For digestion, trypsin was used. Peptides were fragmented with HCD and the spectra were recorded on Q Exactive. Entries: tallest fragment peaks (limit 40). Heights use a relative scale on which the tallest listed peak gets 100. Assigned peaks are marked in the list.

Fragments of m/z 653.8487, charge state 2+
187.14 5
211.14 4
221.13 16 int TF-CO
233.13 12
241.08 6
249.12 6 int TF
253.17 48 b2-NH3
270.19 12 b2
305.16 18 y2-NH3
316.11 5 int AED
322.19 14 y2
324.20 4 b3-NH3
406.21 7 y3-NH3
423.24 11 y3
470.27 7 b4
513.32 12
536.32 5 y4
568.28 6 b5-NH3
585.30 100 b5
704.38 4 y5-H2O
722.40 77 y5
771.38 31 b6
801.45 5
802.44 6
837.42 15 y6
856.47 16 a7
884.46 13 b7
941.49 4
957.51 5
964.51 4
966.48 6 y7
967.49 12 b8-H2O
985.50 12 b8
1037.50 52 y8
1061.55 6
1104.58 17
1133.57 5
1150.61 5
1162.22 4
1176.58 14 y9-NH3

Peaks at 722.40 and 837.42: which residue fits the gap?
The two peaks differ by 115.02; this matches aspartate (D), residue mass 115.03.

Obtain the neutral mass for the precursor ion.
It is 1305.683 Da, since (m/z − 1.00728) × 2 gives that value.

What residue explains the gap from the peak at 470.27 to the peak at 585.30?
The separation is 115.03, consistent with aspartate (D) at residue mass 115.03.

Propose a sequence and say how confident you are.
LRAEDWLTFR [0.99]

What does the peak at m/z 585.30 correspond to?
Identity of m/z 585.30: b5 - the first 5 residues (LRAED), charge 1+.

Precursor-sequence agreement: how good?
Against the calculated m/z of 653.8488, the error is -0.1 ppm.

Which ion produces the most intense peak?
The peak at m/z 585.30 is b5: the first 5 residues (LRAED), charge 1+.